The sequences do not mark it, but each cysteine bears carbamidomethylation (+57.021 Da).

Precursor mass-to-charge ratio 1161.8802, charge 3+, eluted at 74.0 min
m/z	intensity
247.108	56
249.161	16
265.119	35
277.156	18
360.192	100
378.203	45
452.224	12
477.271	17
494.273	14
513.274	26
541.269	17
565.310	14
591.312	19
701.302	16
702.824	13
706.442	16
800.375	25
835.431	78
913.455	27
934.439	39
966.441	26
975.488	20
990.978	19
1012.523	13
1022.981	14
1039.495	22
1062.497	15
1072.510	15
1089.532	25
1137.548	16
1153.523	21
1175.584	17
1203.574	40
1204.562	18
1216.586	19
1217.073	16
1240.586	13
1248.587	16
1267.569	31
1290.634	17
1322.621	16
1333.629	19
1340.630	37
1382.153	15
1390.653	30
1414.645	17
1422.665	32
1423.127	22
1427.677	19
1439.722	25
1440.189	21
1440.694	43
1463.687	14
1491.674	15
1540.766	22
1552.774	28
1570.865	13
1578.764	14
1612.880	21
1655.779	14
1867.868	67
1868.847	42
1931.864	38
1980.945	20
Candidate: YTLYVNSFASGHVLPDDLSHNNGM(ox)PFSTIDR
Assignment confidence: 0.99
Mods: oxidation on M24
Formula: C154H227N41O50S
Calculated monoisotopic mass: 3482.6201 Da
Mass error: -0.4 ppm
Share of listed intensity explained: 73%
Backbone bonds with an ion: 16 of 30
Protein: Fibrinogen C-terminal domain-containing protein (DPMN_129865, A0A9D4H1Y3)
Protein positions: 170-200
Observed mass: 3482.619 Da
Residues whose order the peaks leave open: Y1-T2, N6-F8, A9-G11, P15-L18, G23-M24, P25-F26, S27-R31
Fragment annotation: 591.312 = y5, 835.431 = y7, 1039.495 = y9, 1153.523 = y10, 1267.569 = y11, 702.824 = y12^2, 1491.674 = y13, 1931.864 = y17, 966.441 = y17^2, 1022.981 = y18^2, 1072.510 = y19^2, 1248.587 = y23^2, 1422.665 = y26^2, 265.119 = b2, 378.203 = b3, 541.269 = b4, 1203.574 = b11, 1340.630 = b12, 1439.722 = b13, 1552.774 = b14, 975.488 = y9-CH4SO, 1089.532 = y10-CH4SO, 1427.677 = y13-CH4SO, 1540.766 = y14-CH4SO, 1655.779 = y15-CH4SO, 1867.868 = y17-CH4SO, 934.439 = y17-CH4SO^2, 1980.945 = y18-CH4SO, 990.978 = y18-CH4SO^2, 1204.562 = y22-NH3^2, 1216.586 = y23-CH4SO^2, 1390.653 = y26-CH4SO^2, 1463.687 = y27-NH3^2, 247.108 = b2-H2O, 360.192 = b3-H2O, 1322.621 = b12-H2O, 513.274 = a4, 1175.584 = a11, 249.161 = int(LY-CO), 277.156 = int(LY), 452.224 = int(LSHN), 477.271 = int(TLYV)

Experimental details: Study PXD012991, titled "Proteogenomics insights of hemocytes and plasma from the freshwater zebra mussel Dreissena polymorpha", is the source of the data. Origin (species): Dreissena polymorpha. The digestion used trypsin. Instrument = Q Exactive.